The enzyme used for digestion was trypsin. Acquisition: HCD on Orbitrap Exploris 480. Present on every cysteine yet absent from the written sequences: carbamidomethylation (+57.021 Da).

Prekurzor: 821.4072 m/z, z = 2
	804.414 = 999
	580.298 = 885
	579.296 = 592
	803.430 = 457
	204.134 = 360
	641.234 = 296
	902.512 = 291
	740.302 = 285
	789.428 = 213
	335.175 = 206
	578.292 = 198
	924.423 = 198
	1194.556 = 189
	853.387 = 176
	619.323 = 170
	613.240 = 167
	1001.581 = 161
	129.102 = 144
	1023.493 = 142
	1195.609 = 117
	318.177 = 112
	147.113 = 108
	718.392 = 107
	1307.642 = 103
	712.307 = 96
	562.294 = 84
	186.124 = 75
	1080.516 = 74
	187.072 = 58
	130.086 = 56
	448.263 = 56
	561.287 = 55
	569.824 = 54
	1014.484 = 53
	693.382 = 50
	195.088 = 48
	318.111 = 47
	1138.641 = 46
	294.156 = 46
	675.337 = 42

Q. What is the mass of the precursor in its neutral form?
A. A neutral mass of 1640.800 Da follows from (m/z − 1.00728) × 2.

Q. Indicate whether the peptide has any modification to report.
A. No, there is none to report.

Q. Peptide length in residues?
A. Length: 16 residues.

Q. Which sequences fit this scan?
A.
* DAMEGHVIAVGNLMGK [99%]

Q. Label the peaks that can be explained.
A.
204.134,y2
641.234,b6
902.512,y9
740.302,b7
789.428,y8
335.175,y3
924.423,b9
1194.556,b12
853.387,b8
619.323,y6
613.240,a6
1001.581,y10
129.102,y1-H2O
1023.493,b10
147.113,y1
718.392,y7
1307.642,b13
712.307,a7
186.124,y2-H2O
1080.516,b11
187.072,b2
130.086,y1-NH3
448.263,y4
569.824,y11 2+
195.088,internal GH
318.111,b3
1138.641,y11
294.156,internal GHV

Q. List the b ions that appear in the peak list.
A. b2, b3, b6, b7, b8, b9, b10, b11, b12 and b13.

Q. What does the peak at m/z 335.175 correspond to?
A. m/z 335.175 is y3: the last 3 residues (MGK), charge 1+.